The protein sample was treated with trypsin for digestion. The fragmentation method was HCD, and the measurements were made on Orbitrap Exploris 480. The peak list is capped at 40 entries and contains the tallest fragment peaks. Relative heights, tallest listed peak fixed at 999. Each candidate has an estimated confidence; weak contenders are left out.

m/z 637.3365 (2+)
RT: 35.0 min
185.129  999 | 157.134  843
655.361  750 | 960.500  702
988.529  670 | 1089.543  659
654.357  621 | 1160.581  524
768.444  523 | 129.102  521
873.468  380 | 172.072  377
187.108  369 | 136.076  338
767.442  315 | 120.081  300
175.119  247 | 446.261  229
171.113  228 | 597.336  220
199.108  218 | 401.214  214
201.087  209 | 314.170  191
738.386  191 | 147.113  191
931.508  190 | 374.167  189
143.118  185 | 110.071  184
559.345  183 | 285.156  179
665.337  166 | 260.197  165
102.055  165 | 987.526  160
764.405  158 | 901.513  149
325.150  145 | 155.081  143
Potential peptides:
  IAESGGAELADKL (high, 99%)
Bond coverage: 7 of 12 | Peptide ends: one end was not made by the enzyme
Peak labels: 102.055 = immonium E, 157.134 = a2, 185.129 = b2, 260.197 = y2, 314.170 = b3, 446.261 = y4, 559.345 = y5, 873.468 = y9, 960.500 = y10, 1089.543 = y11, 1160.581 = y12